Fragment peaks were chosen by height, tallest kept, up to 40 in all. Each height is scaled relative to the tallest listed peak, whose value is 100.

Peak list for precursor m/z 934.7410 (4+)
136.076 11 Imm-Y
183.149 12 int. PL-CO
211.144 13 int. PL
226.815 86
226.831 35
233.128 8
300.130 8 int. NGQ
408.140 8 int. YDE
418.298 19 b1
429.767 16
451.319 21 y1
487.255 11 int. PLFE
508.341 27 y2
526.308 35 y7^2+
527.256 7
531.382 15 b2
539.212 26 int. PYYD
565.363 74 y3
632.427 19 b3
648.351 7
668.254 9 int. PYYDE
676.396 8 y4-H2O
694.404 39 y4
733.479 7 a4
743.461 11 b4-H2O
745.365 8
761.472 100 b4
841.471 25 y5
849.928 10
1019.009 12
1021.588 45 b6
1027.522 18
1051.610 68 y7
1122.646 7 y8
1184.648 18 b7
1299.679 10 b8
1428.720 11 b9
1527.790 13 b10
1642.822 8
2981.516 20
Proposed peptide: [TMTpro]-ILTEPYYDEVNGQNLLMSSAAAPLFEGGK[TMTpro], probability 0.99
Modified residues: a TMTpro tag on the N-terminus and a TMTpro tag on K29
Mass error: -0.4 ppm
Bond coverage: 16 of 28
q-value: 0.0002
Source protein: MCP methyl chemotaxis protein (mcp, Q6MKA4)
Location: 170-198
Organism: Bdellovibrio bacteriovorus
Precursor neutral mass: 3734.935 Da

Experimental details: Sampled organism(s): Bdellovibrio bacteriovorus HD100. Recorded for this sample: strain: HD100 and K-12 MG1655; material: cell pellet; genotype: wild type; medium: Ca/HEPES buffer. Protein digestion was performed with trypsin. For these measurements the instrument was Orbitrap Fusion Lumos.